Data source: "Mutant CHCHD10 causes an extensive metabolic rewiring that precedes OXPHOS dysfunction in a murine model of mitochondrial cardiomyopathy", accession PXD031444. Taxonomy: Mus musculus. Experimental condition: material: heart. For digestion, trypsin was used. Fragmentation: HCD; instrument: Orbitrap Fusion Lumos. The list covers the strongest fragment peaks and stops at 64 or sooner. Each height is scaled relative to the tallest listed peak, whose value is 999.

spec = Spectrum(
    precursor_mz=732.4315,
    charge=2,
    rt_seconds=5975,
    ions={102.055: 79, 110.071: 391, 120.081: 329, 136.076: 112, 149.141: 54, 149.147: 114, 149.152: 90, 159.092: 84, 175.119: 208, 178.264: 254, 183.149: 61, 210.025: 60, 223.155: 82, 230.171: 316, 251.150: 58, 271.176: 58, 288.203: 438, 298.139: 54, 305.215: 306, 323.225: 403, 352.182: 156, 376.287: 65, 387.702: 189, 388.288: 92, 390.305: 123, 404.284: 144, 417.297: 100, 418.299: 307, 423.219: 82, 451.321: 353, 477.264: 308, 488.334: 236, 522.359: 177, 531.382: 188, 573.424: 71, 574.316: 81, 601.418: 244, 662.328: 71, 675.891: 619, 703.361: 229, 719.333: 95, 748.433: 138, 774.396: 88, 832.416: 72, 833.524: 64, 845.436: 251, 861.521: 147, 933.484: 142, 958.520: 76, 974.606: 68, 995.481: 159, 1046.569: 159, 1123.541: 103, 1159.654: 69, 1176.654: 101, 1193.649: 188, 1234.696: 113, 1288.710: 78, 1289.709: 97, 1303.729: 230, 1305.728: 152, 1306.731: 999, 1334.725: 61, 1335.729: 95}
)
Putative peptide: (+304.21)-LLC(+57.02)GLLSDRL 0.99
Modified residues: a TMTpro tag on the N-terminus and carbamidomethylation on C3 | Formula: C58[13C]7H115N15[15N]2O18S | Theoretical neutral mass: 1462.8502 Da | Precursor mass error: -1.2 ppm | Matched intensity: 20% | Cleavages seen: 6 of 9 | Protein match: Macrophage migration inhibitory factor (Mif, P34884) | Residues: 79-88 | Species: Mus musculus | Neutral mass: 1462.848 Da | Order taken from the database: C3-G4, S7-D8, R9-L10
Labelled peaks:
| m/z | ion |
|---|---|
| 271.176 | y2-NH3 |
| 288.203 | y2 |
| 305.215 | cleaved tag |
| 390.305 | a1 |
| 418.299 | b1 |
| 531.382 | b2 |
| 748.433 | b4 |
| 833.524 | a5 |
| 861.521 | b5 |
| 933.484 | y8 |
| 974.606 | b6 |
| 1046.569 | y9 |
| 1176.654 | b8 |